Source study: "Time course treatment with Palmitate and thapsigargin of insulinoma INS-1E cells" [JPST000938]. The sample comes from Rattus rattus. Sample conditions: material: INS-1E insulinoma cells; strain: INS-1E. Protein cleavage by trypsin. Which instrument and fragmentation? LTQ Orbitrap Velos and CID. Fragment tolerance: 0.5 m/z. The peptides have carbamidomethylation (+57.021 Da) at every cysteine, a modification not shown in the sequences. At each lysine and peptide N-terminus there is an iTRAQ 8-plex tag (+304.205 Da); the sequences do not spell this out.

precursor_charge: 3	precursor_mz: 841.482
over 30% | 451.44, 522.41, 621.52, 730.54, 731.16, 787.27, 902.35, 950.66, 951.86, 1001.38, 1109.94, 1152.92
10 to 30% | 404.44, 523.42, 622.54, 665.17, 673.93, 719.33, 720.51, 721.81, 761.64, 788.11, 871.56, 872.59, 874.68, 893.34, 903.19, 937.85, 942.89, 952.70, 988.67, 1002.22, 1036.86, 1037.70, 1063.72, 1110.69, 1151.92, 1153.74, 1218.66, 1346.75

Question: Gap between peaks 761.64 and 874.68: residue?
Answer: The gap is 113.04, which matches leucine or isoleucine (L/I), residue mass 113.08.

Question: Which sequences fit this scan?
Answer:
* VQTQLNTEQLIDDVVAK [confident, 99%]

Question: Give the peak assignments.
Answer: y1 (451.44), y2 (522.41), y3 (621.52), y4 (720.51), y6 (950.66), y7 (1063.72), b1 (404.44), b4 (761.64), b5 (874.68), b6 (988.67), b8 (1218.66), b9 (1346.75), b9^2 (673.93), b10^2 (730.54), b11^2 (787.27), b13^2 (902.35), b14^2 (951.86), b15^2 (1001.38), b16^2 (1036.86), b9-H2O^2 (665.17), b13-H2O^2 (893.34), y2 iso1 (523.42), y3 iso1 (622.54)

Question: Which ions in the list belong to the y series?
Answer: y1, y2, y3, y4, y6 and y7.

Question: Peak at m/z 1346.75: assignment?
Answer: m/z 1346.75: b9, the first 9 residues (VQTQLNTEQ), charge 1+.

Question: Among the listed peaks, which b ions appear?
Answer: b1, b4, b5, b6, b8, b9, b10, b11, b13, b14, b15 and b16.

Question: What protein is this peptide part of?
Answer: UAP56-interacting factor (Fyttd1, Q7TQ84, Rattus norvegicus), residues 198 to 214; number of other genes with the same peptide: 1.